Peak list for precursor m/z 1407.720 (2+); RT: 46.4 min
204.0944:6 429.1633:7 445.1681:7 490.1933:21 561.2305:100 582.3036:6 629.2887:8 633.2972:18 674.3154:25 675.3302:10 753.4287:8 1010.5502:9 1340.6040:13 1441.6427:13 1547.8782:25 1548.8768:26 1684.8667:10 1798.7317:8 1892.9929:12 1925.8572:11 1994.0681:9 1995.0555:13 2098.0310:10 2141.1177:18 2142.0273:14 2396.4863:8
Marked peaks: 753.4287 [y6+], 1547.8782 [y13+], 1892.9929 [y16+], 2141.1177 [y18+], 490.1933 [b4+], 561.2305 [b5+], 674.3154 [b6+], 1548.8768 [y13+ iso1]
Call: (pyro)-QTYNAIFTETDPTLLLEQLNIHEK
Match probability: 0.90
Modified residues: cyclisation to pyroglutamate on the N-terminus; Share of listed intensity explained: 57%; Bonds covered: 6 of 23; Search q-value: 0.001; Order not fixed by the main ion series: Q1-N4, F7-T8, E9-D11, P12-Q18, L19-K24

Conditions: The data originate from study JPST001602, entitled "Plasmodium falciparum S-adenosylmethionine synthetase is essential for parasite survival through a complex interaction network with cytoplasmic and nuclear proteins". Conditions of this sample: organism: Plasmodium falciparum; strain: NF54; extract: streptavidin pull-down of biotinylated proteins; method: nanoLC-MS/MS Orbitrap Exploris 480 DDA positive mode. The proteins underwent trypsin digestion. The data were collected using HCD fragmentation.